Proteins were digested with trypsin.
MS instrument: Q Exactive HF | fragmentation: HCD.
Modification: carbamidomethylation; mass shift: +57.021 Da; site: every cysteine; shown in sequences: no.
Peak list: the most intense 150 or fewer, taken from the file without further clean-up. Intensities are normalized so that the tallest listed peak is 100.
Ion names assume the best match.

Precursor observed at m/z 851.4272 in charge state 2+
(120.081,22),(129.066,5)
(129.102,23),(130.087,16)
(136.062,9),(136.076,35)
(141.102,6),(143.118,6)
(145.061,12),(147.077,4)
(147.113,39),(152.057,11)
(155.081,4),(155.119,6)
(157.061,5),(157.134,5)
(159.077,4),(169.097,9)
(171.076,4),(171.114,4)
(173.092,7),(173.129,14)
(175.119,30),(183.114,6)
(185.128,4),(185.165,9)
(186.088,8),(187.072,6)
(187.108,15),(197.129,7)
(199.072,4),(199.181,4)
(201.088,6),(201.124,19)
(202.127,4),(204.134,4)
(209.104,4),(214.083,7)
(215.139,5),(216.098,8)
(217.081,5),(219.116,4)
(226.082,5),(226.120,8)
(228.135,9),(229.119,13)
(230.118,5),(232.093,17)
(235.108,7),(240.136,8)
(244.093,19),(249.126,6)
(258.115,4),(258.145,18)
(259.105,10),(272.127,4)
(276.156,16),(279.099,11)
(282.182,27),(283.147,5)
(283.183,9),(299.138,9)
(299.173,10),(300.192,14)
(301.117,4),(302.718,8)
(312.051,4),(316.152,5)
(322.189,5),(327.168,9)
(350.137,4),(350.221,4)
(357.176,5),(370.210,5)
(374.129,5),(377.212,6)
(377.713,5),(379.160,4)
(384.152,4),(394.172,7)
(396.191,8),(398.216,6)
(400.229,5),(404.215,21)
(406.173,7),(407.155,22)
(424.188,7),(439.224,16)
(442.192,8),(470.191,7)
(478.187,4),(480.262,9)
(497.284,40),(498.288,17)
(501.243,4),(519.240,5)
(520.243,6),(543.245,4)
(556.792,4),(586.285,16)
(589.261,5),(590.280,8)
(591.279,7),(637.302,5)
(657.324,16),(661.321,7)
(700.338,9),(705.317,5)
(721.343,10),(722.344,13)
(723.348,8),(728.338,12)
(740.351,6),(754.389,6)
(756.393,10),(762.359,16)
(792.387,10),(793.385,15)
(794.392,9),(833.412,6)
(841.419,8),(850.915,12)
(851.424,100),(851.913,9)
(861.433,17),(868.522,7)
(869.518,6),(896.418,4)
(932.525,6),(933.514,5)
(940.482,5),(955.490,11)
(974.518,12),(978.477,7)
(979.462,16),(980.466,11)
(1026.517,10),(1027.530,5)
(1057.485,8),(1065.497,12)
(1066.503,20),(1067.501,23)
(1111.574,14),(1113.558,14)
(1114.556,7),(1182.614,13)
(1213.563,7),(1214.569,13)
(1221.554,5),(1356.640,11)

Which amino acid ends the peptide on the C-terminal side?
Lysine (K)

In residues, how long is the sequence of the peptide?
The peptide has 16 residues.

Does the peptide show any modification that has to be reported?
The answer is no.

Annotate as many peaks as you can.
129.102 -> y(1)-H2O; 130.087 -> y(1)-NH3; 136.076 -> imm(Y); 147.113 -> y(1); 244.093 -> internal ADG; 258.145 -> y(2)-H2O; 276.156 -> y(2); 279.099 -> b(2); 322.189 -> internal IAH; 350.221 -> internal HLV; 357.176 -> internal DQI; 379.160 -> a(3); 404.215 -> y(4); 407.155 -> b(3); 519.240 -> y(5); 520.243 -> b(4); 556.792 -> b(10)++; 590.280 -> y(6); 661.321 -> y(7); 700.338 -> a(6); 728.338 -> b(6); 762.359 -> y(8); 841.419 -> b(7); 851.424 -> prec++; 861.433 -> y(9); 940.482 -> b(8); 974.518 -> y(10); 1111.574 -> y(11); 1182.614 -> y(12)

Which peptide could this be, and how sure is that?
YDQIAHLVTAADGAEK
Estimated confidence: 99%
Other possibilities: none
Likely interfering peptide: LDSGNFSWASEQTTR/2 at m/z 849.89, with 175.119 -> y(1); 229.119 -> b(2); 316.152 -> b(3); 377.212 -> y(3); 792.387 -> y(7); 1065.497 -> y(9)